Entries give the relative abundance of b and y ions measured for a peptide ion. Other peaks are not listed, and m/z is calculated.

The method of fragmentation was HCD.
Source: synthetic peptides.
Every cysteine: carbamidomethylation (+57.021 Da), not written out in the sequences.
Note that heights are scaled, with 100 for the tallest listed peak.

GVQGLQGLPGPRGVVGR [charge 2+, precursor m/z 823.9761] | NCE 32
157.097 24 b2
175.119 100 y1
232.140 21 y2
285.156 18 b3
331.209 13 y3
342.177 47 b4
447.767 50 y9++
455.261 24 b5
487.299 45 y5
504.309 16 y10++
532.820 24 y11++
596.849 16 y12++
640.341 21 b7
681.902 29 y14++
736.920 11 b16++
745.931 32 y15++
753.425 26 b8
795.465 8 y16++
894.527 45 y9
1064.632 13 y11
1160.653 13 b12
1316.743 11 b14
1472.833 24 b16
1490.855 29 y15

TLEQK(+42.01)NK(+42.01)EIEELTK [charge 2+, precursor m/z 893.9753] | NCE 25
147.113 14 y1
215.139 35 b2
248.160 41 y2
344.182 18 b3
361.245 31 y3
472.240 14 b4
490.287 38 y4
573.306 1 y9++
619.330 63 y5
642.346 29 b5
649.335 5 b10++
658.359 23 y10++
722.388 84 y11++
732.414 37 y6
756.389 14 b6
770.399 1 b12++
786.909 72 y12++
820.923 5 b13++
843.451 20 y13++
861.456 57 y7
926.494 17 b7
1031.562 39 y8
1055.537 13 b8
1145.605 100 y9
1168.621 15 b9
1297.663 11 b10
1315.710 58 y10
1426.706 18 b11
1443.769 23 y11
1539.790 6 b12
1572.812 20 y12

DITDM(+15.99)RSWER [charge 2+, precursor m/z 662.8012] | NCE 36
175.119 100 y1
229.118 29 b2
304.162 9 y2
330.166 7 b3
367.191 16 y5++
440.708 47 y6++
490.241 16 y3
577.273 36 y4
605.288 20 y9++

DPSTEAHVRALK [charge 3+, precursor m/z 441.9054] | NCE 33
147.113 16 y1
213.087 18 b2
260.197 3 y2
293.705 3 y5++
300.119 14 b3
331.234 3 y3
362.235 24 y6++
397.753 42 y7++
462.275 23 y8++
487.335 14 y4
497.241 2 b9++
512.799 42 y9++
556.315 100 y10++
586.404 23 y5
604.841 8 y11++
723.462 16 y6
794.500 12 y7
923.542 7 y8

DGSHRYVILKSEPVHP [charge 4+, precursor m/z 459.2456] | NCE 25
116.071 100 y1
173.056 6 b2
225.129 13 y4++
253.130 8 y2
260.088 3 b3
277.128 9 b5++
333.166 4 y6++
358.659 11 b6++
397.147 3 b4
397.214 3 y7++
408.193 33 b7++
419.563 8 b11+++
449.251 52 y4
453.756 9 y8++
462.577 21 b12+++
464.735 30 b8++
479.945 14 y12+++
494.928 11 b13+++
510.298 17 y9++
521.277 29 b9++
525.632 23 y13+++
527.951 15 b14+++
553.248 3 b5
554.642 23 y14+++
559.832 6 y10++
573.649 80 y15+++
578.293 5 y5
585.325 8 b10++
641.364 7 y11++
665.325 14 y6
693.362 8 b12++
741.889 6 b13++
791.423 53 b14++
815.379 6 b7
928.464 13 b8
1041.548 11 b9

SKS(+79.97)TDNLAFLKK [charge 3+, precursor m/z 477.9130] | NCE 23
147.113 13 y1
216.134 16 b2
268.184 12 y4++
275.208 5 y2
300.107 3 b5++
303.702 16 y5++
357.129 13 b6++
360.244 11 y6++
388.292 12 y3
413.671 28 b7++
417.266 14 y7++
449.189 10 b8++
525.303 6 y9++
535.360 100 y4
599.207 12 b5
606.397 96 y5
608.802 27 y10++
643.313 4 b11++
713.250 54 b6
719.481 5 y6
826.334 28 b7
897.371 8 b8
1157.524 3 b10

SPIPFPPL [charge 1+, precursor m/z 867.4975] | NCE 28
185.092 2 b2
229.155 4 y2
298.176 5 b3
326.207 100 y3
395.229 6 b4
473.276 2 y4
542.297 12 b5
570.329 21 y5
639.350 3 b6
683.413 4 y6

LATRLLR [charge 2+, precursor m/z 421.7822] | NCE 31
175.119 100 y1
185.128 36 b2
278.184 1 b5++
279.198 5 y4++
286.176 3 b3
288.203 10 y2
329.722 15 y5++
365.240 19 y6++
401.287 27 y3
442.277 20 b4
555.361 20 b5
658.436 5 y5
668.445 38 b6
729.473 4 y6

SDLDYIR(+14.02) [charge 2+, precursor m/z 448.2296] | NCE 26
189.135 12 y1
203.066 42 b2
302.219 13 y2
316.150 6 b3
347.200 7 y5++
431.177 4 b4
465.282 58 y3
580.309 100 y4
693.393 77 y5
808.420 11 y6

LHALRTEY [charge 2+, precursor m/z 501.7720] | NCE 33
182.081 5 y1
251.150 36 b2
322.187 6 b3
411.235 2 b7++
445.230 67 y7++
568.273 4 y4
681.357 20 y5
752.394 100 y6
821.463 1 b7
889.453 6 y7

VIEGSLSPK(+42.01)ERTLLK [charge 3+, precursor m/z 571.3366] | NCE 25
213.160 12 b2
342.202 2 b3
513.819 4 y8++
557.335 5 y9++
613.877 4 y10++
657.393 3 y11++
685.904 26 y12++
750.425 100 y13++
806.967 8 y14++
1026.631 2 y8